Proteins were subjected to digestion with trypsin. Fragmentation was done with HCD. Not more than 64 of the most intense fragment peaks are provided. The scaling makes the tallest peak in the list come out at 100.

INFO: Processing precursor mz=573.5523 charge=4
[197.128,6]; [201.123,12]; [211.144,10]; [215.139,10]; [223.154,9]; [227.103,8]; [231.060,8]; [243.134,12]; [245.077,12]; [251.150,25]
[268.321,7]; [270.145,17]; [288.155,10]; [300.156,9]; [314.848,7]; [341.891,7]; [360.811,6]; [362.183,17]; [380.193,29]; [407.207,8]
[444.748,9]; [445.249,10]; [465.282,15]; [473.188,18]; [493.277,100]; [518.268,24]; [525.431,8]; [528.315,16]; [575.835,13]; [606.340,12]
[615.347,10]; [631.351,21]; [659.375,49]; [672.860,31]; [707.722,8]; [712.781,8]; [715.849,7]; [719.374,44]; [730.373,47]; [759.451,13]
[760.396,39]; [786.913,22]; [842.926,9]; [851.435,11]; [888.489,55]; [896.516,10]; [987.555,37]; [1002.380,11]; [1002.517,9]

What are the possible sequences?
{"HLELPELDDELVKEISQQR": 0.99}

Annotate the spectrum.
201.123 internal IS, 211.144 internal LP, 215.139 internal LE-28, 223.154 a2, 227.103 internal PE, 231.060 internal DD, 243.134 internal LE, 245.077 internal DE, 251.150 b2, 362.183 b3-18, 380.193 b3, 444.748 y7^2, 445.249 y7^2 isotope, 465.282 a4, 473.188 internal ELDD, 493.277 b4, 518.268 y4, 606.340 y10-18^2, 615.347 y10^2, 631.351 y5, 672.860 y11^2, 719.374 b6, 730.373 y12^2, 760.396 y6, 786.913 y13^2, 842.926 y14-17^2, 851.435 y14^2, 888.489 y7, 987.555 y8

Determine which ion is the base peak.
The peak at m/z 493.277 is assigned to b4, which represents the first 4 residues (HLEL), charge 1+.